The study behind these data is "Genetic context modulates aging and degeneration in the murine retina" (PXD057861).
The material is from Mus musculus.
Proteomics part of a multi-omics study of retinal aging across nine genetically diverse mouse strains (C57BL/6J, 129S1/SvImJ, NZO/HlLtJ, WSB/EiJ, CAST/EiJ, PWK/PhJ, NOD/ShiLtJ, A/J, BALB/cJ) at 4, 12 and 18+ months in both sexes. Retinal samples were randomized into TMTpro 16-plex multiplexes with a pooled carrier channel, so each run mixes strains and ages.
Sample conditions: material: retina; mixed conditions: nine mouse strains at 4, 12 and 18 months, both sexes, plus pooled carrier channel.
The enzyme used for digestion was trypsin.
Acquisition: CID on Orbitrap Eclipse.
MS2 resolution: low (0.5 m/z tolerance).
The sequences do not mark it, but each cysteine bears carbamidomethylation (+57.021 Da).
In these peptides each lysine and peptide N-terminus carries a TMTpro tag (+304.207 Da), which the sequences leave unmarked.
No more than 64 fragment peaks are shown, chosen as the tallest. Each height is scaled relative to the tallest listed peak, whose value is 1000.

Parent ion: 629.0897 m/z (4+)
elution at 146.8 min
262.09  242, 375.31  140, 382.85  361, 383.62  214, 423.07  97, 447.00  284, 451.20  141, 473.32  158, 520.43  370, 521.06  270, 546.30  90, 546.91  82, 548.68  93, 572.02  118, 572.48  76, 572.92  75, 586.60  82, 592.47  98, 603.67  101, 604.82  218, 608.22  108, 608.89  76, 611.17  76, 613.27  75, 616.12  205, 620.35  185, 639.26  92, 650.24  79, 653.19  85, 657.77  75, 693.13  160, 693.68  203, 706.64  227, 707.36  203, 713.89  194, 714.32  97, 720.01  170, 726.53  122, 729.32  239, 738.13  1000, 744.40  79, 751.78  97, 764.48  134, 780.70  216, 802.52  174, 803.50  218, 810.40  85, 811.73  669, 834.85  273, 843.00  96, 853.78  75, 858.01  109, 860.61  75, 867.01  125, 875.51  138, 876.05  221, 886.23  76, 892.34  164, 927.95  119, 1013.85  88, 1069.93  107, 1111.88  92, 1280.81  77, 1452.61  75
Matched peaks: 262.09 -> y2+ +SR | 375.31 -> y3+ +L | 616.12 -> y5+ +QL | 744.40 -> y6+ +Q | 423.07 -> y7++ +T | 608.22 -> y11++ | 738.13 -> y14++ +GSD | 811.73 -> y15++ +F | 875.51 -> y16++ +Q | 546.30 -> b3+ +VAA | 693.13 -> b4+ +F | 382.85 -> b5++ +A | 892.34 -> b6+ +Q | 520.43 -> b7++ +F | 650.24 -> b10++ +GSD | 706.64 -> b11++ +L | 834.85 -> b14++ +DAA | 1013.85 -> b17++ +TQQ | 1069.93 -> b18++ +L
Interpretation: VAAFAQFGSDLDAATQQLLSR, probability 0.99
Mods: only the fixed ones
Theoretical neutral mass: 2512.3246 Da
Mass error: +2.0 ppm
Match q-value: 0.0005
Protein: ATP synthase F(1) complex subunit alpha, mitochondrial (Atp5f1a, Q03265)
Position in protein: 443-463
Species: Mus musculus
Precursor neutral mass: 2512.330 Da
Peptide ends: one end was not made by the enzyme
Residues the ladder does not order: V1-A3, G8-D10, D12-A14, S20-R21